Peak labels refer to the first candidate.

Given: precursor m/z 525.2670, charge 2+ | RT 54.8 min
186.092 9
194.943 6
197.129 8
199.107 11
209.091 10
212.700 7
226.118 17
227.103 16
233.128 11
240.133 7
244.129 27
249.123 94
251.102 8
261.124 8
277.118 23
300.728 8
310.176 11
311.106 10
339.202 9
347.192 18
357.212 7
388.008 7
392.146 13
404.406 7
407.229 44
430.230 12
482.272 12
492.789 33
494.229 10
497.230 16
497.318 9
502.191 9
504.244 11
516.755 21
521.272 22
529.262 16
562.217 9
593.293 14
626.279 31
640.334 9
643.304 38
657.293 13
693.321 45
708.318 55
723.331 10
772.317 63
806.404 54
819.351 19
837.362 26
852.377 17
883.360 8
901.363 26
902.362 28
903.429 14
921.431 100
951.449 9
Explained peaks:
m/z 310.18: y(2)
m/z 407.23: y(3)
m/z 521.27: y(4)
m/z 693.32: y(6)
m/z 806.40: y(7)
m/z 921.43: y(8)
m/z 244.13: b(2)
m/z 357.21: b(3)
m/z 529.26: b(5)
m/z 643.30: b(6)
m/z 504.24: y(4)-NH3
m/z 226.12: b(2)-H2O
m/z 227.10: b(2)-NH3
m/z 339.20: b(3)-H2O
m/z 199.11: b(4)-NH3^2
m/z 626.28: b(6)-NH3
m/z 723.33: b(7)-NH3
m/z 516.76: p-NH3^2
m/z 233.13: int(PY-CO)
m/z 261.12: int(PY)
Best candidate: KDIGDNPYK
Match confidence: secure
Matched intensity: 44% | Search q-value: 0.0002 | From protein: Heterodisulfide reductase, subunit A/hydrogenase, delta subunit, putative (CT0867, Q8KE25) | Residues: 740-748 | Order not fixed by the main ion series: G4-D5, Y8-K9

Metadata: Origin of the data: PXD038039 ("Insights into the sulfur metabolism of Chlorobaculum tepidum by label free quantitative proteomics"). Taxon: Chlorobaculum tepidum TLS. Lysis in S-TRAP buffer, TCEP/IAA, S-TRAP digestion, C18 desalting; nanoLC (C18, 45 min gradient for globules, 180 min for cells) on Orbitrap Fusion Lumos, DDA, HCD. Recorded for this sample: material: whole cell lysate; time: 20 hours post incubation. Peptides were produced with trypsin as the protease. Fragmentation by HCD.